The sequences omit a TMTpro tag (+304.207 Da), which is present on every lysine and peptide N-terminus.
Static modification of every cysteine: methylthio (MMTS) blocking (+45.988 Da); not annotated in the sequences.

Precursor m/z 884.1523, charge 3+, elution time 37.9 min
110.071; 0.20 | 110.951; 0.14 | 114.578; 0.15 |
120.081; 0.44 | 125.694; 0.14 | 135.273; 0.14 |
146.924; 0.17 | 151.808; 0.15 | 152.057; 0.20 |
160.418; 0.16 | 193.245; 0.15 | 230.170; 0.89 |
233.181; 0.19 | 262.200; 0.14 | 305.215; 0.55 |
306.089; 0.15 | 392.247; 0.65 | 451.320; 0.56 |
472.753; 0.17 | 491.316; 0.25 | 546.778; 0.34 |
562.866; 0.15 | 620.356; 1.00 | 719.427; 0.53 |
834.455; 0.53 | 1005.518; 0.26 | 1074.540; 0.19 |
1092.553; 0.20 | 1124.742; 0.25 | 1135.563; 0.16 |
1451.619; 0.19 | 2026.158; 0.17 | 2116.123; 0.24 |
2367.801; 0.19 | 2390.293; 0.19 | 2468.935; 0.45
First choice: SVEVDGNSFEASGPSKK
Probability: 0.99
Lower-ranked matches: none in contention
PTMs: only the fixed ones
Molecular formula: C97[13C]21H191N23[15N]6O38
Calculated mass: 2649.4431 Da
Precursor error: -3.0 ppm
From protein: Interleukin enhancer-binding factor 3 (ILF3, Q12906)
Protein's organism: Homo sapiens
Precursor neutral mass: 2649.435 Da
Termini: one end was not made by the enzyme
Residues whose order the peaks leave open: G6-N7, F9-S12, G13-K16
Explained peaks:
110.071; 0.20 (none) | 110.951; 0.14 (none) | 114.578; 0.15 (none) |
120.081; 0.44 (immonium F) | 125.694; 0.14 (none) | 135.273; 0.14 (none) |
146.924; 0.17 (none) | 151.808; 0.15 (none) | 152.057; 0.20 (none) |
160.418; 0.16 (none) | 193.245; 0.15 (none) | 230.170; 0.89 (none) |
233.181; 0.19 (none) | 262.200; 0.14 (none) | 305.215; 0.55 (intact tag) |
306.089; 0.15 (none) | 392.247; 0.65 (b1) | 451.320; 0.56 (y1) |
472.753; 0.17 (none) | 491.316; 0.25 (b2) | 546.778; 0.34 (none) |
562.866; 0.15 (y5 2+) | 620.356; 1.00 (b3) | 719.427; 0.53 (b4) |
834.455; 0.53 (b5) | 1005.518; 0.26 (b7) | 1074.540; 0.19 (b8-H2O) |
1092.553; 0.20 (b8) | 1124.742; 0.25 (none) | 1135.563; 0.16 (none) |
1451.619; 0.19 (none) | 2026.158; 0.17 (none) | 2116.123; 0.24 (none) |
2367.801; 0.19 (none) | 2390.293; 0.19 (none) | 2468.935; 0.45 (none)

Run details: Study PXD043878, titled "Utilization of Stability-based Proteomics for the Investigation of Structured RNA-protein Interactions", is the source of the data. Taxon: Homo sapiens. The protease used was trypsin. These are HCD spectra acquired on Orbitrap Exploris 480.